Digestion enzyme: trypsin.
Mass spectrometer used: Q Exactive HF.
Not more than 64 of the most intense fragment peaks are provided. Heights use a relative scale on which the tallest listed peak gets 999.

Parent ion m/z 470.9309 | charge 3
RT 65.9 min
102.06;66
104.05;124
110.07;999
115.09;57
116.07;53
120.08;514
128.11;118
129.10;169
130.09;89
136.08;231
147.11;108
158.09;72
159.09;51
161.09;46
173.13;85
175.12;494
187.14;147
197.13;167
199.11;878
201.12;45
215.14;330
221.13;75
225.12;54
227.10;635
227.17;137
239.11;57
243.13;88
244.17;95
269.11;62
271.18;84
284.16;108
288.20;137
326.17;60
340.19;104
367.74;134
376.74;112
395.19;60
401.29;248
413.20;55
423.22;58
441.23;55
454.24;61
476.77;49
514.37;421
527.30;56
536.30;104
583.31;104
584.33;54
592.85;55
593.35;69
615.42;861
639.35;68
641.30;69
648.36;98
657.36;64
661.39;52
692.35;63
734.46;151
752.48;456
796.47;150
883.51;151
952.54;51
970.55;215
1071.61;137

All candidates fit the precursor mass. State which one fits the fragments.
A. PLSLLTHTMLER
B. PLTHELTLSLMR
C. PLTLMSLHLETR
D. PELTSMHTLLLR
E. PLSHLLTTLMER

Candidate D: PELTSMHTLLLR. Matches (b and y ions) = 2 for A, 2 for B, 2 for C, 15 for D and 2 for E.

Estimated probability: 0.99
Identified fragments: immonium E = 102.06, immonium M = 104.05, immonium H = 110.07, y1-NH3 = 158.09, y1 = 175.12, int. LT-CO = 187.14, int. LT-H2O = 197.13, a2 = 199.11, int. LT = 215.14, int. EL-H2O = 225.12, b2 = 227.10, int. LL = 227.17, int. HT = 239.11, int. EL = 243.13, int. MH = 269.11, y2-NH3 = 271.18, y2 = 288.20, b3 = 340.19, y6-H2O 2+ = 367.74, y6 2+ = 376.74, y3 = 401.29, b4-H2O = 423.22, b4 = 441.23, y8-H2O 2+ = 476.77, y4 = 514.37, y9-H2O 2+ = 527.30, y9 2+ = 536.30, y10-NH3 2+ = 584.33, y5 = 615.42, b6-H2O = 641.30, y11-H2O 2+ = 648.36, y11 2+ = 657.36, y6-H2O = 734.46, y6 = 752.48, y7 = 883.51, y8-H2O = 952.54, y8 = 970.55, y9 = 1071.61